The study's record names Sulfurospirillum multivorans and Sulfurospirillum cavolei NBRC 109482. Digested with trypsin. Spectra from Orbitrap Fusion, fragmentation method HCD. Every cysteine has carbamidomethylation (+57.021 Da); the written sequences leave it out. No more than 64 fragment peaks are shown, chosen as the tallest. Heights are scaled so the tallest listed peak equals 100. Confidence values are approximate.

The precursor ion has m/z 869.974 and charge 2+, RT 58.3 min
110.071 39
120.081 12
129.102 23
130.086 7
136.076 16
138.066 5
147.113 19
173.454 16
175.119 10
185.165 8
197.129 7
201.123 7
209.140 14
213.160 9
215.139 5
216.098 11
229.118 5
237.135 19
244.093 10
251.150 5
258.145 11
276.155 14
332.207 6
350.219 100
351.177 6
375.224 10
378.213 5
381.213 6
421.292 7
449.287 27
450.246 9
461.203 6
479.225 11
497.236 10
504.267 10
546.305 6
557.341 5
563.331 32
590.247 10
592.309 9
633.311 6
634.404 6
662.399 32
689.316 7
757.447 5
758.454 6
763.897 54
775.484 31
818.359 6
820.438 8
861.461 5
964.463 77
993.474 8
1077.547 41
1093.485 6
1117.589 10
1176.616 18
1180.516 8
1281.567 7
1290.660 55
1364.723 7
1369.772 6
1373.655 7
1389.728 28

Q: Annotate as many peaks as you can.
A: 147.113 [y1]; 276.155 [y2]; 375.224 [y3]; 504.267 [y4]; 633.311 [y5]; 964.463 [y8]; 1077.547 [y9]; 1176.616 [y10]; 1290.660 [y11]; 1389.728 [y12]; 763.897 [y13(2+)]; 820.438 [y14(2+)]; 213.160 [b2]; 350.219 [b3]; 449.287 [b4]; 563.331 [b5]; 662.399 [b6]; 775.484 [b7]; 1364.723 [b12]; 129.102 [y1-H2O]; 130.086 [y1-NH3]; 258.145 [y2-H2O]; 332.207 [b3-H2O]; 546.305 [b5-NH3]; 758.454 [b7-NH3]; 185.165 [a2]; 421.292 [a4]; 634.404 [a6]; 861.461 [p-NH3(2+)]; 201.123 [int(EV-CO)]; 209.140 [int(HV-CO)]; 229.118 [int(EV)]; 237.135 [int(HV)]; 251.150 [int(LH)]; 351.177 [int(HVN)]; 450.246 [int(HVNV)]; 461.203 [int(PSFE)]; 590.247 [int(PSFEE)]; 689.316 [int(PSFEEV)]; 110.071 [immonium H]; 120.081 [immonium F]

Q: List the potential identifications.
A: VLHVNVLPSFEEVEK (secure, 99%)

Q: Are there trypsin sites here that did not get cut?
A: No site was missed.

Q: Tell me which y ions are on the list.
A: y1, y2, y3, y4, y5, y8, y9, y10, y11, y12, y13 and y14.